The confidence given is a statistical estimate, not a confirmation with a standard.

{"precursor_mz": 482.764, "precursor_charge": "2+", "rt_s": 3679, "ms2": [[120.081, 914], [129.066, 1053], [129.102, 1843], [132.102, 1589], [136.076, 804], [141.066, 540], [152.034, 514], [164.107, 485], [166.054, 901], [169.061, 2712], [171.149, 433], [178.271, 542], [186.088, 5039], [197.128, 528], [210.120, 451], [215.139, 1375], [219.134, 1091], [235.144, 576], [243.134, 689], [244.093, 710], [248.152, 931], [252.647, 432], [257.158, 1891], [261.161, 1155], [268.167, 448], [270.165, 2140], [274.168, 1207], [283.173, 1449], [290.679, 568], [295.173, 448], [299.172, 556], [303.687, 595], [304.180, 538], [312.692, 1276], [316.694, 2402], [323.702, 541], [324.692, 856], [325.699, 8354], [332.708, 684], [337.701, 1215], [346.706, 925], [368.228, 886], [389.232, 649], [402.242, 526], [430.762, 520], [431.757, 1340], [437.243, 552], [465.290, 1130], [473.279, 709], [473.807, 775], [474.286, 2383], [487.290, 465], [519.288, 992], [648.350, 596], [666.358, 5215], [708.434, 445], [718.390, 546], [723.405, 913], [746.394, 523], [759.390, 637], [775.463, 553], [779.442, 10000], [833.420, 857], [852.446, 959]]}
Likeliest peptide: GQLFRGSSL - 99%
Backbone bonds with an ion: 5 of 8 | Protein: Mitochondrial carrier homolog 1 (MTCH1, Q9NZJ7) | Organism: Homo sapiens | Precursor neutral mass: 963.513 Da | Order not fixed by the main ion series: G1-Q2, R5-S7
Labelled peaks: [(120.081, "imm(F)"), (132.102, "y1"), (169.061, "b2-NH3"), (186.088, "b2"), (219.134, "y2"), (299.172, "b3"), (474.286, "int(LFRG)"), (519.288, "y5"), (648.350, "y6-H2O"), (666.358, "y6"), (746.394, "b7"), (779.442, "y7"), (833.420, "b8")]

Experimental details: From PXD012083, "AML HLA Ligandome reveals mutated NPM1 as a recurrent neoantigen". The sample was prepared from Homo sapiens. The sample: clinical group: acute myeloid leukemia; extract: HLA-bound peptides (immunoprecipitation). The samples were not digested with a protease. Tandem mass spectra were obtained by HCD.